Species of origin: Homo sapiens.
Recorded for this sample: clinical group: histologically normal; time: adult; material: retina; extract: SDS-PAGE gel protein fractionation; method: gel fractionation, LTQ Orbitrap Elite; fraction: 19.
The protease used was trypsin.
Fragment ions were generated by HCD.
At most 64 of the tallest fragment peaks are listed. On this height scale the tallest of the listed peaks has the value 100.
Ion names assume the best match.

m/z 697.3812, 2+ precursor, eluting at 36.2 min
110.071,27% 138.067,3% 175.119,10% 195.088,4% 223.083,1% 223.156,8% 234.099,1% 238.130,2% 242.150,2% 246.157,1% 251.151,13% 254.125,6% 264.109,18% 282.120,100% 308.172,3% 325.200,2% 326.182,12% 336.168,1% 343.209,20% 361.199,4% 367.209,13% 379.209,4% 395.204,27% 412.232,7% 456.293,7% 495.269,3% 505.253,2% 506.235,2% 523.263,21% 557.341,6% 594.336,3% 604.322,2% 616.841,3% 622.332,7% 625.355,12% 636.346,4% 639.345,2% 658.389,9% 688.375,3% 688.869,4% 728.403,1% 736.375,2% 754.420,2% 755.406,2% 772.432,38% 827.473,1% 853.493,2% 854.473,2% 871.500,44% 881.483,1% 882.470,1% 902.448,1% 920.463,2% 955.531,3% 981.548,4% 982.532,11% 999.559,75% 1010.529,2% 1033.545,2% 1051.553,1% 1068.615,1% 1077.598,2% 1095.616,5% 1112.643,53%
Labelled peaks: 282.120 (b3) | 999.559 (y9) | 1112.643 (y10) | 871.500 (y8) | 772.432 (y7) | 395.204 (b4) | 110.071 (imm(H)) | 523.263 (b5) | 343.209 (y3) | 264.109 (b3-H2O) | 367.209 (a4) | 251.151 (HL internal) | 326.182 (y3-NH3) | 625.355 (y11(2+)) | 982.532 (y9-NH3) | 175.119 (y1) | 658.389 (y6) | 223.156 (HL-CO internal) | 622.332 (b6) | 456.293 (y4) | 557.341 (y5) | 254.125 (a3) | 1095.616 (y10-NH3) | 195.088 (GH internal) | 981.548 (y9-H2O) | 379.209 (HLQ internal) | 688.869 (p-NH3(2+)) | 688.375 (p-H2O(2+)) | 594.336 (a6) | 308.172 (GHL internal) | 495.269 (a5) | 616.841 (y11-NH3(2+)) | 755.406 (y7-NH3) | 505.253 (b5-H2O) | 242.150 (LQ internal) | 506.235 (b5-NH3) | 920.463 (b9-H2O) | 1033.545 (b10-H2O) | 736.375 (b7) | 853.493 (y8-H2O) | 854.473 (y8-NH3) | 754.420 (y7-H2O) | 325.200 (y3-H2O) | 604.322 (b6-H2O) | 246.157 (y2) | 1051.553 (b10)
Assignment: SGHLQVNTTLPAR, probability 99%
Molecular formula: C59H100N20O19; Monoisotopic mass: 1392.7474 Da; Mass error: +0.3 ppm; Cleavages seen: 11 of 12; Source protein: RPE-retinal G protein-coupled receptor (RGR, P47804)